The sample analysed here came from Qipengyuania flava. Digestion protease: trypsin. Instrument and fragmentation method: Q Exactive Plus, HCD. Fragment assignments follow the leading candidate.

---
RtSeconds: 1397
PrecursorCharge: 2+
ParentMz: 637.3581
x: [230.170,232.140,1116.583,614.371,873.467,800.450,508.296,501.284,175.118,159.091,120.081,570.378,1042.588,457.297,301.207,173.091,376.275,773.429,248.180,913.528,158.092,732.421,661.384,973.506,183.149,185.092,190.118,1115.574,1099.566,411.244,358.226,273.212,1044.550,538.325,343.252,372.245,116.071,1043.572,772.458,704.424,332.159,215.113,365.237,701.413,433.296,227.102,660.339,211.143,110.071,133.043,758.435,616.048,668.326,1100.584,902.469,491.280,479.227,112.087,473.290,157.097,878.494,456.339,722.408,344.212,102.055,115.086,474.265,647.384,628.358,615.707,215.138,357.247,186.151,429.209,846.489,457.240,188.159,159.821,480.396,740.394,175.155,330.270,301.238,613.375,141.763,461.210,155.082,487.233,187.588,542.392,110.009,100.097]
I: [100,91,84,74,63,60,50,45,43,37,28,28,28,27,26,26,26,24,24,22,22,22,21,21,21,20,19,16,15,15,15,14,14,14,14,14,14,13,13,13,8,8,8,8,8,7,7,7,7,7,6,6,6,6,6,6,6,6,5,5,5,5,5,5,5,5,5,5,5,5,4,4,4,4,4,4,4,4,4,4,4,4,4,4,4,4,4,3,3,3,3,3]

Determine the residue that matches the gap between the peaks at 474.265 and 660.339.
Peak-to-peak difference 186.074; matches tryptophan (W), residue mass 186.079.

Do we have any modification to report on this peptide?
Yes. Modification entry: a TMT 6/10/11-plex tag on the N-terminus.

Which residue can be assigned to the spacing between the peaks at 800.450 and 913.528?
Observed 113.078, residue mass 113.084, matched to leucine or isoleucine (L/I).

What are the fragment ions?
102.06 = Imm-E, 112.09 = Imm-R-NH3, 158.09 = y1-NH3, 159.09 = Imm-W, 175.12 = y1, 215.11 = y2-NH3, 230.17 = whole tag, 232.14 = y2, 273.21 = a1, 301.21 = b1, 372.25 = b2, 429.21 = int ELW, 457.24 = y4-NH3, 473.29 = a3, 474.27 = y4, 501.28 = b3, 614.37 = b4, 628.36 = p-H2O²⁺, 660.34 = y5, 772.46 = a5, 773.43 = y6, 800.45 = b5, 902.47 = y7, 913.53 = b6, 973.51 = y8, 1042.59 = b7

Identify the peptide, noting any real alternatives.
1) [TMT6plex]-AAELWIEGR (prob. 0.99)